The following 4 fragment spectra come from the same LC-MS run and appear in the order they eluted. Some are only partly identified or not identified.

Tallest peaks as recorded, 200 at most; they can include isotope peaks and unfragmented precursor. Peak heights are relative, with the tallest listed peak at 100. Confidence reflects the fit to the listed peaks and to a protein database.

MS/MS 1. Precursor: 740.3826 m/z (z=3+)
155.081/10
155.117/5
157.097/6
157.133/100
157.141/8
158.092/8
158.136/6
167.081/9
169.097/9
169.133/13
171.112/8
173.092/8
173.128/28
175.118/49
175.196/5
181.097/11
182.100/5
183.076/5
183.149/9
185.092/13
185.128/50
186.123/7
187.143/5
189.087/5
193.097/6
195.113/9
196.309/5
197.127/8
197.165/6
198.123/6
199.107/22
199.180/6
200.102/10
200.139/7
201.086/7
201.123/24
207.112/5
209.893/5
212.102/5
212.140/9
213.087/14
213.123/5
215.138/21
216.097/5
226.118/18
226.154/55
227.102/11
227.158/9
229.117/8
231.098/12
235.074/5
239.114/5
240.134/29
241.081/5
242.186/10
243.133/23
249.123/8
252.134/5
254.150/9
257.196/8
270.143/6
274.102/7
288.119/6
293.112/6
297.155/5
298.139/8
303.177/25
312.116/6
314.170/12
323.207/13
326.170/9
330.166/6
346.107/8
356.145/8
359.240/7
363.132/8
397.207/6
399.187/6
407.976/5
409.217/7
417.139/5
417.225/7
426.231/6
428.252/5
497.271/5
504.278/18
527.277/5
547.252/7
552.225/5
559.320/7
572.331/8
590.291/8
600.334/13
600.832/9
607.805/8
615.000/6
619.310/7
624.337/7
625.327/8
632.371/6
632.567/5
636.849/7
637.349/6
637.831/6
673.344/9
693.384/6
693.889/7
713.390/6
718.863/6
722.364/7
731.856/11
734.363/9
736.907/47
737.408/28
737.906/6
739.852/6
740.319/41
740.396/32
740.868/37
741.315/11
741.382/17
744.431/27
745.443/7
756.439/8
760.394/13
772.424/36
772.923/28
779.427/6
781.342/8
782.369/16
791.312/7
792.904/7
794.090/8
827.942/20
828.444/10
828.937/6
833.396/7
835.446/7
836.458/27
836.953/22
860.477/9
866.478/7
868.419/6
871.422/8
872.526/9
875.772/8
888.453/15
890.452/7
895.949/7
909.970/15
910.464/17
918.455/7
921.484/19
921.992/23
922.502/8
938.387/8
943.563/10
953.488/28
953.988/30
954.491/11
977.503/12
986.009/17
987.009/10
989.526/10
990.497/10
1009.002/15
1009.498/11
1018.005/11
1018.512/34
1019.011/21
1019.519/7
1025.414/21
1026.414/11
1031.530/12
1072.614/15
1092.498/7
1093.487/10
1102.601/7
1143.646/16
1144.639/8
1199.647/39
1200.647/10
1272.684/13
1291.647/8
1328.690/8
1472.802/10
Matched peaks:
| m/z | ion |
|---|---|
| 175.118 | y1 |
| 359.240 | y3 |
| 559.320 | y5 |
| 744.431 | y7 |
| 872.526 | y8 |
| 943.563 | y9 |
| 1072.614 | y10 |
| 1143.646 | y11 |
| 572.331 | y11^2+ |
| 1272.684 | y12 |
| 636.849 | y12^2+ |
| 693.384 | y13^2+ |
| 1472.802 | y14 |
| 736.907 | y14^2+ |
| 772.424 | y15^2+ |
| 836.458 | y16^2+ |
| 909.970 | y17^2+ |
| 953.488 | y18^2+ |
| 1018.005 | y19^2+ |
| 185.128 | b2 |
| 314.170 | b3 |
| 158.092 | y1-17 |
| 428.252 | y8-17^2+ |
| 827.942 | y16-17^2+ |
| 921.484 | y18-64^2+ |
| 986.009 | y19-64^2+ |
| 1009.002 | y19-18^2+ |
| 157.133 | a2 |
| 330.166 | int(IES) |
| 363.132 | int(SM[Oxidation]Q) |
| 158.136 | a2 isotope |
| 637.349 | y12^2+ isotope |
| 693.889 | y13^2+ isotope |
| 737.408 | y14^2+ isotope |
| 737.906 | y14^2+ 2nd isotope |
| 772.923 | y15^2+ isotope |
| 828.444 | y16-17^2+ isotope |
| 836.953 | y16^2+ isotope |
| 910.464 | y17^2+ isotope |
| 921.992 | y18-64^2+ isotope |
| 922.502 | y18-64^2+ 2nd isotope |
| 953.988 | y18^2+ isotope |
| 954.491 | y18^2+ 2nd isotope |
| 1009.498 | y19-18^2+ isotope |
Match: AIESM[Oxidation]QASLEAEAKGKAEALR, 0.99
PTMs: oxidation on M5 | Share of listed intensity explained: 36% | Bond coverage: 16 of 20

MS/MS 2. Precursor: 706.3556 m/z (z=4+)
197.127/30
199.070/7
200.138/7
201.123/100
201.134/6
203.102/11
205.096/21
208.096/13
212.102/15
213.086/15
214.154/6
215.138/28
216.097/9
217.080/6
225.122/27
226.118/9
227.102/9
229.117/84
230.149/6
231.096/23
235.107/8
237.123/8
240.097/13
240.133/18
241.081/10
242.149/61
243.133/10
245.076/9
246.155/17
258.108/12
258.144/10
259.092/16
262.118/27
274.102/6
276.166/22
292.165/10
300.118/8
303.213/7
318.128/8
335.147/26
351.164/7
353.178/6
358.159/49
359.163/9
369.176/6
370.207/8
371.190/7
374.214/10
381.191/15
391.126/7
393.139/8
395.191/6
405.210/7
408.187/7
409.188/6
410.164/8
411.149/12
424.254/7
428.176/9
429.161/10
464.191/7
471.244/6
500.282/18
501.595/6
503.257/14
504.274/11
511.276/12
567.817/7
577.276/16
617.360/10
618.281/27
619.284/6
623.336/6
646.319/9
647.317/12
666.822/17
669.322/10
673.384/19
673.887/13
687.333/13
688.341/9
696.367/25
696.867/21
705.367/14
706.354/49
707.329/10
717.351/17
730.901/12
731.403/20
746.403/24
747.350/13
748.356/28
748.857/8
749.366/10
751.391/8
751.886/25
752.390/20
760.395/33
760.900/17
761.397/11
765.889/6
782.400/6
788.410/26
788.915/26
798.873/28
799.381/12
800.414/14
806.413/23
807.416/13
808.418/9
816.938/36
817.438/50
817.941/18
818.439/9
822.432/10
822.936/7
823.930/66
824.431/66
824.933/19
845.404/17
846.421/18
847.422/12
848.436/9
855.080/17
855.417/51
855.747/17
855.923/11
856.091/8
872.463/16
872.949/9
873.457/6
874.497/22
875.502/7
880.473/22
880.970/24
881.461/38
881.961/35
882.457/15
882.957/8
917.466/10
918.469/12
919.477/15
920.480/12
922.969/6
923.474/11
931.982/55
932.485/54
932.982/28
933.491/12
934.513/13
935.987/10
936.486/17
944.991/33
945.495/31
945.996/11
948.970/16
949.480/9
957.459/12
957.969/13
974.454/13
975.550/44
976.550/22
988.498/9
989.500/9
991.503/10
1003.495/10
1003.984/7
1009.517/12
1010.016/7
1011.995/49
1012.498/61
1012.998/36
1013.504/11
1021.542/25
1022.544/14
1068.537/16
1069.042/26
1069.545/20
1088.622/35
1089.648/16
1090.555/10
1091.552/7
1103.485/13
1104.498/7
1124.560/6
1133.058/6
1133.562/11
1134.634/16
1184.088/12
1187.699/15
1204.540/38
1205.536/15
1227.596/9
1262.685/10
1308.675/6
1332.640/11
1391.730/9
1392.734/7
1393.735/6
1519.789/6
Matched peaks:
| m/z | ion |
|---|---|
| 335.147 | y2 |
| 464.191 | y3 |
| 577.276 | y4 |
| 806.413 | y6 |
| 934.513 | y7 |
| 1021.542 | y8 |
| 511.276 | y8^2+ |
| 1134.634 | y9 |
| 567.817 | y9^2+ |
| 1262.685 | y10 |
| 1391.730 | y11 |
| 696.367 | y11^2+ |
| 1519.789 | y12 |
| 760.395 | y12^2+ |
| 816.938 | y13^2+ |
| 881.461 | y14^2+ |
| 931.982 | y15^2+ |
| 1011.995 | y16^2+ |
| 1068.537 | y17^2+ |
| 1133.058 | y18^2+ |
| 242.149 | b2 |
| 370.207 | b3 |
| 687.333 | b6 |
| 800.414 | b7 |
| 788.410 | y6-18 |
| 623.336 | y10-17^2+ |
| 751.391 | y12-18^2+ |
| 751.886 | y12-17^2+ |
| 872.463 | y14-18^2+ |
| 872.949 | y14-17^2+ |
| 922.969 | y15-18^2+ |
| 923.474 | y15-17^2+ |
| 1003.495 | y16-17^2+ |
| 1124.560 | y18-17^2+ |
| 225.122 | b2-17 |
| 353.178 | b3-17 |
| 669.322 | b6-18 |
| 782.400 | b7-18 |
| 214.154 | a2 |
| 706.354 | precursor^4+ |
| 300.118 | int(STE-18) |
| 318.128 | int(STE) |
| 371.190 | int(ELQ) |
| 391.126 | int(C[Carbamidomethyl]TE) |
| 688.341 | b6 isotope |
| 696.867 | y11^2+ isotope |
| 752.390 | y12-17^2+ isotope |
| 760.900 | y12^2+ isotope |
| 761.397 | y12^2+ 2nd isotope |
| 807.416 | y6 isotope |
| 808.418 | y6 2nd isotope |
| 817.438 | y13^2+ isotope |
| 817.941 | y13^2+ 2nd isotope |
| 818.439 | y13^2+ 3rd isotope |
| 873.457 | y14-17^2+ isotope |
| 881.961 | y14^2+ isotope |
| 882.457 | y14^2+ 2nd isotope |
| 882.957 | y14^2+ 3rd isotope |
| 932.485 | y15^2+ isotope |
| 932.982 | y15^2+ 2nd isotope |
| 933.491 | y15^2+ 3rd isotope |
| 1012.498 | y16^2+ isotope |
| 1012.998 | y16^2+ 2nd isotope |
| 1013.504 | y16^2+ 3rd isotope |
| 1022.544 | y8 isotope |
| 1069.042 | y17^2+ isotope |
| 1069.545 | y17^2+ 2nd isotope |
| 1133.562 | y18^2+ isotope |
| 1392.734 | y11 isotope |
| 1393.735 | y11 2nd isotope |
Match: LQQSTELC[Carbamidomethyl]TELQEQLSKTKLEC[Carbamidomethyl]R, 0.99
PTMs: carbamidomethylation on C8 and carbamidomethylation on C22 | Share of listed intensity explained: 38% | Bond coverage: 18 of 22 | Source protein: Dixin (Dix, A0A8E6UIC7)

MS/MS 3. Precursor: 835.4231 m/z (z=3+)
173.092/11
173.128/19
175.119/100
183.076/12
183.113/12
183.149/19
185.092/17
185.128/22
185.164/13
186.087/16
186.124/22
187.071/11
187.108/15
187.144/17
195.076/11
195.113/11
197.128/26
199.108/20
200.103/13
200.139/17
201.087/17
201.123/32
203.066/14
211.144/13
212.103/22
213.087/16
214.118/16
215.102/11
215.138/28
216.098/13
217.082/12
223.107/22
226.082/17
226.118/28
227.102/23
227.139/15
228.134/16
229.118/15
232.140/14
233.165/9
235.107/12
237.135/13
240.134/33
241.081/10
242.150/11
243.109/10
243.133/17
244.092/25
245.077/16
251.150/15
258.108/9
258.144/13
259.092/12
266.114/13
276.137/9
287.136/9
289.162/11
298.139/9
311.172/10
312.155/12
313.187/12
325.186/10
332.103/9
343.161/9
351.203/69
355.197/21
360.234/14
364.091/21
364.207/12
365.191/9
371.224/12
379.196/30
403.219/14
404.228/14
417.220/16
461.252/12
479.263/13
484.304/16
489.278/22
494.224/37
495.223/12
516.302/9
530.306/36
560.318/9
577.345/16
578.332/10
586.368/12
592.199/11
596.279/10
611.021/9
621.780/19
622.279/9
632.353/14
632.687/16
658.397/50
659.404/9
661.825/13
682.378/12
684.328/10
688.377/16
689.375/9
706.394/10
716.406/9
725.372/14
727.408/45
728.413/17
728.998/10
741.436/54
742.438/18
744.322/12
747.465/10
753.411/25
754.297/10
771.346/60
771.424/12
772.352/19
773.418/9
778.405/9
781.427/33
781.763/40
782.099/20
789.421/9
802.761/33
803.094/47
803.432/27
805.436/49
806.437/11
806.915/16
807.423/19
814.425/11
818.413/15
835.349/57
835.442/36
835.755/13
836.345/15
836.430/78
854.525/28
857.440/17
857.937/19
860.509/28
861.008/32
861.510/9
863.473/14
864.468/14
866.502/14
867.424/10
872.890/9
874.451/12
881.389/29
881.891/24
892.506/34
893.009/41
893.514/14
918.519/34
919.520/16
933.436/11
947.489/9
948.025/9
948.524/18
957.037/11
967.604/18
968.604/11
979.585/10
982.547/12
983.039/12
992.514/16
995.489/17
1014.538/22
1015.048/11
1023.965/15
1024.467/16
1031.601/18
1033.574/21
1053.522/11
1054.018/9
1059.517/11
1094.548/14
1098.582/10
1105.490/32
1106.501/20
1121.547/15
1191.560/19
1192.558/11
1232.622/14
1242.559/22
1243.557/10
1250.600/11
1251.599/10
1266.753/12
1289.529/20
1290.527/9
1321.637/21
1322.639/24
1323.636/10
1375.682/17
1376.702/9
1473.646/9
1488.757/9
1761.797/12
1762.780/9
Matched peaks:
| m/z | ion |
|---|---|
| 175.119 | y1 |
| 289.162 | y2 |
| 417.220 | y3 |
| 530.306 | y4 |
| 658.397 | y5 |
| 805.436 | y6 |
| 403.219 | y6^2+ |
| 918.519 | y7 |
| 1031.601 | y8 |
| 516.302 | y8^2+ |
| 892.506 | y15^2+ |
| 957.037 | y16^2+ |
| 1014.538 | y17^2+ |
| 183.076 | b2 |
| 364.091 | b3 |
| 592.199 | b5 |
| 1289.529 | b11 |
| 1473.646 | b13 |
| 741.436 | y6-64 |
| 371.224 | y6-64^2+ |
| 854.525 | y7-64 |
| 967.604 | y8-64 |
| 484.304 | y8-64^2+ |
| 1266.753 | y11-64 |
| 860.509 | y15-64^2+ |
| 948.025 | y16-18^2+ |
| 948.524 | y16-17^2+ |
| 982.547 | y17-64^2+ |
| 266.114 | b3-98 |
| 379.196 | b4-98 |
| 494.224 | b5-98 |
| 1191.560 | b11-98 |
| 596.279 | b11-98^2+ |
| 1375.682 | b13-98 |
| 1488.757 | b14-98 |
| 802.761 | precursor-98^3+ |
| 355.197 | int(PEK) |
| 682.378 | int(PEKVDL) |
| 495.223 | b5-98 isotope |
| 659.404 | y5 isotope |
| 742.438 | y6-64 isotope |
| 803.094 | precursor-98^3+ isotope |
| 803.432 | precursor-98^3+ 2nd isotope |
| 806.437 | y6 isotope |
| 861.008 | y15-64^2+ isotope |
| 861.510 | y15-64^2+ 2nd isotope |
| 893.009 | y15^2+ isotope |
| 893.514 | y15^2+ 2nd isotope |
| 919.520 | y7 isotope |
| 968.604 | y8-64 isotope |
| 1015.048 | y17^2+ isotope |
| 1192.558 | b11-98 isotope |
| 1290.527 | b11 isotope |
Match: [Gln->pyro-Glu]-QAT[Phospho]LDEPEKVDLALIM[Oxidation]KLQNR, 0.99
PTMs: cyclisation to pyroglutamate on the N-terminus, phosphorylation on T3 and oxidation on M16 | Share of listed intensity explained: 32% | Bond coverage: 14 of 20 | Source protein: Myosin heavy chain V (MyoV, Q9U487)

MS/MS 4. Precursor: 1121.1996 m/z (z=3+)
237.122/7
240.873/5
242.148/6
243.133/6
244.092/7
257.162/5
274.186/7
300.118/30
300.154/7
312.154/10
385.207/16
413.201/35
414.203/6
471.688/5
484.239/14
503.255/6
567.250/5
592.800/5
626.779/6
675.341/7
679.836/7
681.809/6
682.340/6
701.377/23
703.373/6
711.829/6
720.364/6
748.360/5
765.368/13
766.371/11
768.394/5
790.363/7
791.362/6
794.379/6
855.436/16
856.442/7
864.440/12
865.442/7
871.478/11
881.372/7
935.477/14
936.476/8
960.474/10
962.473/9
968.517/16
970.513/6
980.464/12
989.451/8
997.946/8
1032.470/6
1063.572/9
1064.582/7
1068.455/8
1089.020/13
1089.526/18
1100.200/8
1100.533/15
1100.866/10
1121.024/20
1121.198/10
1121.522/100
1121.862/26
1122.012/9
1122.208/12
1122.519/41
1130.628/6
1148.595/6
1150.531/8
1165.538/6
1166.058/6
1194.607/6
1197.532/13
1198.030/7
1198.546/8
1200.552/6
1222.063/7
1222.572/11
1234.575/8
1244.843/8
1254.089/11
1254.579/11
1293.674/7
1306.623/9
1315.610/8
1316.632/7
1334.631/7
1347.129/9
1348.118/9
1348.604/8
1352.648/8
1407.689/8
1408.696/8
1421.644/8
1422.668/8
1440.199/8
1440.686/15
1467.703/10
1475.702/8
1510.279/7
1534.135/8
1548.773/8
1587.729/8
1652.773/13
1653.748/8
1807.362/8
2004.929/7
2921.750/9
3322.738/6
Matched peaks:
| m/z | ion |
|---|---|
| 765.368 | y7 |
| 864.440 | y8 |
| 935.477 | y9 |
| 1063.572 | y10 |
| 1194.607 | y11 |
| 1587.729 | y14 |
| 794.379 | y14^2+ |
| 989.451 | y17^2+ |
| 1197.532 | y21^2+ |
| 1254.089 | y22^2+ |
| 1347.129 | y23^2+ |
| 300.118 | b3 |
| 413.201 | b4 |
| 484.239 | b5 |
| 855.436 | b8 |
| 968.517 | b9 |
| 2004.929 | b18 |
| 701.377 | y7-64 |
| 748.360 | y7-17 |
| 871.478 | y9-64 |
| 1293.674 | y12-64 |
| 1408.696 | y13-64 |
| 1165.538 | y21-64^2+ |
| 385.207 | a4 |
| 1121.198 | precursor^3+ |
| 242.148 | int(LAG) |
| 257.162 | int(AGK) |
| 300.154 | int(ADL) |
| 414.203 | b4 isotope |
| 766.371 | y7 isotope |
| 856.442 | b8 isotope |
| 865.442 | y8 isotope |
| 936.476 | y9 isotope |
| 1064.582 | y10 isotope |
| 1198.030 | y21^2+ isotope |
Match: [Acetyl]-AADLAGKWILESSENFDDYMKAVGVGM[Oxidation]VMR, 0.50; alternatively [Acetyl]-AADLAGKWILESSENFDDYMKAVGVGMVM[Oxidation]R, 0.40
The doubt is over which residue is modified.
Source protein: Sodium/calcium exchanger regulatory protein 1 (C4N147)

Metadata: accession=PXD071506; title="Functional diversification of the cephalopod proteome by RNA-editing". Species in the dataset: Homo sapiens and Doryteuthis pealeii. Digest: trypsin. Spectra from Orbitrap Exploris 480, fragmentation method HCD.